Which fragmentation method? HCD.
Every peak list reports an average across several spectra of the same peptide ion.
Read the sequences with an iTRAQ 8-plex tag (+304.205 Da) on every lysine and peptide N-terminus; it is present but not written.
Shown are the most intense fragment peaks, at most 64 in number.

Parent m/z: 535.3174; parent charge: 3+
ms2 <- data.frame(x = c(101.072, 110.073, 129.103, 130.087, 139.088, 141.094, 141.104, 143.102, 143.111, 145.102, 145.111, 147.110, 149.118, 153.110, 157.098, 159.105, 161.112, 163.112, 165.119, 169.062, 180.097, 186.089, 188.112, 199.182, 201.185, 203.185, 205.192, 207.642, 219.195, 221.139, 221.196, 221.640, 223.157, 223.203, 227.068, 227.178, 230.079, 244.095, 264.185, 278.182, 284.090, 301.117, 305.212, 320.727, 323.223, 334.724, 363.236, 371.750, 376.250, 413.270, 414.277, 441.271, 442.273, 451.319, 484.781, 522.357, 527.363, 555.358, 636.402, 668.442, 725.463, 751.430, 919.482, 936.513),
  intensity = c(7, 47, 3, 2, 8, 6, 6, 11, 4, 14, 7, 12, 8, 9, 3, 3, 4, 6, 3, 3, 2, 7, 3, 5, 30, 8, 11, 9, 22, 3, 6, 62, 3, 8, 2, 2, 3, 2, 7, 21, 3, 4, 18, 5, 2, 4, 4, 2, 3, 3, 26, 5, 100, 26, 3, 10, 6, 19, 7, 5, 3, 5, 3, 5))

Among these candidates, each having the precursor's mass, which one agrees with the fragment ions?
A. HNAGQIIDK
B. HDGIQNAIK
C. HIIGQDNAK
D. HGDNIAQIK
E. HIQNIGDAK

Candidate C, HIIGQDNAK.

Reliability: 0.99
Peak labels: 101.072 -> imm(Q), 110.073 -> imm(H), 186.089 -> internal GQ, 199.182 -> internal II-28, 221.640 -> b1(2+), 227.178 -> internal II, 230.079 -> internal DN, 244.095 -> internal QD, 278.182 -> b2(2+), 301.117 -> internal GQD, 305.212 -> intact tag, 334.724 -> b3(2+), 363.236 -> b4(2+), 414.277 -> a1, 442.273 -> b1, 451.319 -> y1, 484.781 -> b6(2+), 522.357 -> y2, 527.363 -> a2, 555.358 -> b2, 636.402 -> y3, 668.442 -> b3, 725.463 -> b4, 751.430 -> y4, 919.482 -> y6-17, 936.513 -> y6